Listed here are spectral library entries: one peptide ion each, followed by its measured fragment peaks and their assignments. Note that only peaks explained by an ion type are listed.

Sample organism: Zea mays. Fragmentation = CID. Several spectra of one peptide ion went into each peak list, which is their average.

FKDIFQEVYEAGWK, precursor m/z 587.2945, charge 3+
390.203:15.1 (y3) | 461.244:15.6 (y4) | 504.275:14.7 (b4) | 590.284:25.0 (y5) | 651.339:15.5 (b5) |
753.347:100.0 (y6) | 779.396:20.8 (b6) | 852.416:34.4 (y7) | 891.415:9.8 (b7-NH3) | 908.440:28.6 (b7) |
981.457:26.3 (y8) | 1007.505:8.9 (b8)
Reliability: near certain, 99%